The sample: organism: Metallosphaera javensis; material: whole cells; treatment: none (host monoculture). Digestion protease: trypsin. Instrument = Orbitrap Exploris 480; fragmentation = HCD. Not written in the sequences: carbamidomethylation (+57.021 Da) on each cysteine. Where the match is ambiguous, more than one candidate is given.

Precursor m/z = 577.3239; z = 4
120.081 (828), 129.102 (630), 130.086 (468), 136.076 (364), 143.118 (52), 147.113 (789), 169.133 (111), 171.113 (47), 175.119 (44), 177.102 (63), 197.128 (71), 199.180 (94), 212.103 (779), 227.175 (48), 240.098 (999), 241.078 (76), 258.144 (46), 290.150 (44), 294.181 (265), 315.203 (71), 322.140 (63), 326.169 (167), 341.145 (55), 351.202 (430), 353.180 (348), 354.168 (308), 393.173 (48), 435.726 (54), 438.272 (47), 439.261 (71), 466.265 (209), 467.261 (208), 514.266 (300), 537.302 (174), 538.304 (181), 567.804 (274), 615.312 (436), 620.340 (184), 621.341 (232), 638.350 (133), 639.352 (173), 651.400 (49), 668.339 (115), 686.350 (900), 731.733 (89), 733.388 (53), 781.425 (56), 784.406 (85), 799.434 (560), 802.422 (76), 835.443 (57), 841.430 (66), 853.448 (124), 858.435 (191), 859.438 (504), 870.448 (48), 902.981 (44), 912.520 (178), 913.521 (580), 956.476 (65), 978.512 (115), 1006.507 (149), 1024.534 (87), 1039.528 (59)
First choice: LGNRPLLSEEREPLVDVIEK [fairly high, 90%]
PTMs: none
Monoisotopic mass: 2305.2642 Da
Precursor error: +1.0 ppm
Backbone bonds with an ion: 4 of 19
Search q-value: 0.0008
Labelled peaks: y1-H2O = 129.102 | y1-NH3 = 130.086 | a2 = 143.118 | y1 = 147.113 | b2 = 171.113 | y2-H2O = 258.144 | b5 = 538.304 | y19³⁺ = 731.733